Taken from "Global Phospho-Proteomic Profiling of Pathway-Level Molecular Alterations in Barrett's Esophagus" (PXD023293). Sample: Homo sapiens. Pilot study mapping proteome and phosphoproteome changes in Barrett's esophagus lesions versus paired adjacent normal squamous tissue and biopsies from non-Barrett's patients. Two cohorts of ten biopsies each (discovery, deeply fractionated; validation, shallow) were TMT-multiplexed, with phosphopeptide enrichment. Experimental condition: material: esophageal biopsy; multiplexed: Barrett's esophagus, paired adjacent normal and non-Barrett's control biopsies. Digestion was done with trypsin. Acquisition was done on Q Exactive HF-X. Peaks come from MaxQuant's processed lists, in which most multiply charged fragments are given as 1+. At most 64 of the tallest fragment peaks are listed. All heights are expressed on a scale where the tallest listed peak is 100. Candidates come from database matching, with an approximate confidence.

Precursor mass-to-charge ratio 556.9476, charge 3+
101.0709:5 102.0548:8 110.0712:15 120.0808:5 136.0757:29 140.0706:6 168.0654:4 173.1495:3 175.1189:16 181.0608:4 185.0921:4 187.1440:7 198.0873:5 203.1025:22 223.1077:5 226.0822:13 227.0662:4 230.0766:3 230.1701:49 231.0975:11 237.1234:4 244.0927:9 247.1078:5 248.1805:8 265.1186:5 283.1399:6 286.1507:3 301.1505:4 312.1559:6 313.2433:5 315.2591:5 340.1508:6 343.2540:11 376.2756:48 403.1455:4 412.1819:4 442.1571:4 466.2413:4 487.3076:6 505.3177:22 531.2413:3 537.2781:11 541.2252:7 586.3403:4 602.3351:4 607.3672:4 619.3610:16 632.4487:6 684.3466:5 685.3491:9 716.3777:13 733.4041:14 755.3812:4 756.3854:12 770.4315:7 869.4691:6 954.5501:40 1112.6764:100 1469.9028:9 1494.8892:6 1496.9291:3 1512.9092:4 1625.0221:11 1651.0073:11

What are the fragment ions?
376.28 y1+, 505.32 y2+, 619.36 y3+, 733.40 y4+, 231.10 b2+, 403.15 b4+, 487.31 y2-H2O+, 602.34 y3-NH3+, 716.38 y4-NH3+, 442.16 b5-H2O+, 541.23 b6-H2O+, 203.10 a2+, 230.08 internal GDG, 102.05 E immonium, 136.08 Y immonium, 230.17 tag ion

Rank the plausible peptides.
1. TEGDGVYTLNNEK[TMT6plex] | 0.99